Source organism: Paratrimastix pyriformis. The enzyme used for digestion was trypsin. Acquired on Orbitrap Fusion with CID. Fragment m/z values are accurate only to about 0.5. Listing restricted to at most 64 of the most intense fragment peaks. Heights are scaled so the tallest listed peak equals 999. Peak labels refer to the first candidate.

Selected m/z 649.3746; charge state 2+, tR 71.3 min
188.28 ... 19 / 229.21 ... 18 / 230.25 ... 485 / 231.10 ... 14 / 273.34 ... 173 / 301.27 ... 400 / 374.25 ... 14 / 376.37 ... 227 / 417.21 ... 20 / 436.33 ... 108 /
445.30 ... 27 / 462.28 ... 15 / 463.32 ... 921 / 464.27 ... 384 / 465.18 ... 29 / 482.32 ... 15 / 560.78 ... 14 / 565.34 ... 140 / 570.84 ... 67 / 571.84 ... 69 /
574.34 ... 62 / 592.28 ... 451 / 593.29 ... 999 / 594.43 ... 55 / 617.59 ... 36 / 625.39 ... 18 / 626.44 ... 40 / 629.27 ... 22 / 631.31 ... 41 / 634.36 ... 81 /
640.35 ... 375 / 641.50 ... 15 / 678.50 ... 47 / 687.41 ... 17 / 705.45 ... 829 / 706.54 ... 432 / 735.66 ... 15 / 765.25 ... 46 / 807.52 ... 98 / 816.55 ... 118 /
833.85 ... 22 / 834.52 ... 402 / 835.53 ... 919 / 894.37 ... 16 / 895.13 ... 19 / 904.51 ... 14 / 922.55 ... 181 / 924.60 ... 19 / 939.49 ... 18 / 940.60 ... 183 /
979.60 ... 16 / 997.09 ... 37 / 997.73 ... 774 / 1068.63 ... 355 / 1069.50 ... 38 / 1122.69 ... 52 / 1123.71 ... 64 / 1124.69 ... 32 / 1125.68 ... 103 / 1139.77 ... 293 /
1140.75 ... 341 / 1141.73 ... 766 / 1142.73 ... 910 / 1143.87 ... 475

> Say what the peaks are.
  376.37 y1 +K[TMT6plex]
  463.32 y2 +S
  592.28 y3 +E
  705.45 y4 +L
  834.52 y5 +E
  997.73 y6 +Y
  301.27 b1 +[TMT6plex]-A
  593.29 b3 +YE
  835.53 b5 +LE
  922.55 b6 +S
  445.30 y2-H2O
  574.34 y3-H2O
  816.55 y5-H2O
  979.60 y6-H2O
  904.51 b6-H2O
  273.34 a1
  436.33 a2
  565.34 a3
  678.50 a4
  807.52 a5
  640.35 precursor-H2O++
  594.43 b3 iso1

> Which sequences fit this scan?
[TMT6plex]-AYELESK[TMT6plex]
ID confidence: confident

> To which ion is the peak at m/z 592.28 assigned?
Identity of m/z 592.28: y3 - the last 3 residues (ESK), charge 1+.

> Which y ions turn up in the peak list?
y1, y2, y3, y4, y5 and y6.

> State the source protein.
Alanine transaminase (PAPYR_3344, A0ABQ8UMD4), residues 31 to 37.